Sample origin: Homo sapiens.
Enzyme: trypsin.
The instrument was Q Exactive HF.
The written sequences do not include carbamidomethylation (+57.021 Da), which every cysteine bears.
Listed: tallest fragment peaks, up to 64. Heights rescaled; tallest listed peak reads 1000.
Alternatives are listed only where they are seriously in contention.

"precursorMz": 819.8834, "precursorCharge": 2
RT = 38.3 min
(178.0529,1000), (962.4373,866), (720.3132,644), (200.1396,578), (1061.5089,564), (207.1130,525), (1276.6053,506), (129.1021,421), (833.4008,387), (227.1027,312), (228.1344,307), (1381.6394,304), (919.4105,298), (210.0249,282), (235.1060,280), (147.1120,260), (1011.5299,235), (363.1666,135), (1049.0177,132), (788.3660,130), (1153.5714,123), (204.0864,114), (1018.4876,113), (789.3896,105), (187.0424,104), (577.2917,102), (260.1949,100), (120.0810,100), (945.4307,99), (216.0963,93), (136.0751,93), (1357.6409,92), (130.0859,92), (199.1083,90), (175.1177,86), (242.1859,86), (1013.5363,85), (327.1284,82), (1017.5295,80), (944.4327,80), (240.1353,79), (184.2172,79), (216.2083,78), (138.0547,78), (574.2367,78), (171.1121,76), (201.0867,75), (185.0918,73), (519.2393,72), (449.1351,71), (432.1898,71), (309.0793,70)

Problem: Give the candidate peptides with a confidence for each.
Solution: SFQSQVELSNDQEK
Estimated probability: 99%
Alternatives: none found

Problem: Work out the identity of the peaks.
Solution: 120.0810 = immonium F; 129.1021 = y1-H2O; 130.0859 = y1-NH3; 147.1120 = y1; 200.1396 = int QV-CO; 207.1130 = a2; 216.0963 = int QS; 228.1344 = int QV; 235.1060 = b2; 363.1666 = b3; 432.1898 = b4-H2O; 519.2393 = y4; 720.3132 = y6; 788.3660 = b7-H2O; 833.4008 = y7; 944.4327 = y8-H2O; 962.4373 = y8; 1061.5089 = y9; 1276.6053 = y11

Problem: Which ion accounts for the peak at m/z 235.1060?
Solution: What appears at m/z 235.1060 is b2, namely the first 2 residues (SF), charge 1+.

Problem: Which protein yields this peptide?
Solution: Apolipoprotein B-100 (APOB, P04114), residues 3643 to 3656.

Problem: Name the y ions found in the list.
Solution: y1, y4, y6, y7, y8, y9 and y11.